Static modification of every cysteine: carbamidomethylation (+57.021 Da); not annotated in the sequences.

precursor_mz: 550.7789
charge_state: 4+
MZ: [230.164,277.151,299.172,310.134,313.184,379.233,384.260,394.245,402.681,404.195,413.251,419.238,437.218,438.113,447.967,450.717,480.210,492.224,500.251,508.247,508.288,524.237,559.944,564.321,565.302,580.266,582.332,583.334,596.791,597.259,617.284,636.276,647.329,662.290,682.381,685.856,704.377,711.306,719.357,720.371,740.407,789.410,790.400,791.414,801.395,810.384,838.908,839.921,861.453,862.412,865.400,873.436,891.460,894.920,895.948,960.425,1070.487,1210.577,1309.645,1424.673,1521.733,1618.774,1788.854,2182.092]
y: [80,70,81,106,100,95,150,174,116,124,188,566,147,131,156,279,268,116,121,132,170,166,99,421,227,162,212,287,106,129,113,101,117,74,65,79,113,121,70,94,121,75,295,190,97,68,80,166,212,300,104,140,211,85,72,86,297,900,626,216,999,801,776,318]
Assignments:
- 299.172: b3
- 394.245: b4-H2O
- 404.195: y10³⁺
- 419.238: y3
- 437.218: y11³⁺
- 480.210: int. P[+15.9949]GPPD
- 492.224: int. PDHAA
- 524.237: int. PDVPD
- 564.321: b6-H2O
- 565.302: b6-NH3
- 582.332: b6
- 596.791: y10-H2O²⁺
- 719.357: y5
- 790.400: y6
- 861.453: y7
- 873.436: b9-H2O
- 891.460: b9
- 894.920: y16²⁺
- 1210.577: y10
- 1309.645: y11
- 1424.673: y12
- 1521.733: y13
- 1618.774: y14
- 1788.854: y16
Sequences that fit:
1. QLGLP[+15.9949]GPPDVPDHAAYHPFR	0.75
2. another sequence or form	0.25
Measured neutral mass: 2199.086 Da

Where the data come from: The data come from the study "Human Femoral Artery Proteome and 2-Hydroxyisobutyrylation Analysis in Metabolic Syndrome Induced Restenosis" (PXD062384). The sample analysed here came from Homo sapiens. Digest: trypsin. Acquisition was done on timsTOF Pro. Processing: isotope clusters collapsed and converted to charge 1; other peaks left as measured.